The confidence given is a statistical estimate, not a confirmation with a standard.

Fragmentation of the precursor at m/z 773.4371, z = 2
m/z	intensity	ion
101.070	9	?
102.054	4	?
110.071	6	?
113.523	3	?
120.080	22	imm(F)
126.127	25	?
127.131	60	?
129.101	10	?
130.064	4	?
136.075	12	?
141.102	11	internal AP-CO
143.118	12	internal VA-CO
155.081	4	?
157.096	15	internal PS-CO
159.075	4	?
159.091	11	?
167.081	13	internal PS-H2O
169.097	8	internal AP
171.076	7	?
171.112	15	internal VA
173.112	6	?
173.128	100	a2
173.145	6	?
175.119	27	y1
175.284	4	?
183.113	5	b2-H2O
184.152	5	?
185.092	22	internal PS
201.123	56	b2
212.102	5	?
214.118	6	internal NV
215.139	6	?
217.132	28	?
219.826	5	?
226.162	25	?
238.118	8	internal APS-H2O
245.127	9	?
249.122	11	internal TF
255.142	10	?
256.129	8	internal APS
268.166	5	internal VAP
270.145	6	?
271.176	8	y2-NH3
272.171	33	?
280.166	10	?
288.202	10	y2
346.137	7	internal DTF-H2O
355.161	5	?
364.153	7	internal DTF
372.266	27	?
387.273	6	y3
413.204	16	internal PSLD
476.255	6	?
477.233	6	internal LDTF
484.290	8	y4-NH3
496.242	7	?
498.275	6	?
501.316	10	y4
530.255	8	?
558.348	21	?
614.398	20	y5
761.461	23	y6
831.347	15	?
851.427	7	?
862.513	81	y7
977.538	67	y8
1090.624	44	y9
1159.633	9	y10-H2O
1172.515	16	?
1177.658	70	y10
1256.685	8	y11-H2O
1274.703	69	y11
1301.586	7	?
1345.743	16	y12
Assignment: TVAPSLDTFLNVIR
Confidence: 0.99
Monoisotopic mass: 1544.8562 Da | Precursor error: +2.2 ppm | Intensity explained: 65% | Bond coverage: 12 of 13 | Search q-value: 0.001 | Protein match: Small ribosomal subunit protein bS6 (rpsF, A0AA45L346) | Protein positions: 18-31 | Species: Actinosynnema pretiosum | Observed mass: 1544.860 Da

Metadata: Species of origin: Actinosynnema pretiosum. Recorded for this sample: strain: ATCC 31280; material: mycelium cell lysate; genotype: wild type; extract: photoaffinity probe pull-down, streptavidin enrichment; tmt mix: dead-YNE control probe (126) and QG-YNE AP-3 probe (127). Proteins were subjected to digestion with trypsin. The mass spectrometer used was Orbitrap Fusion Lumos, with HCD as the fragmentation method.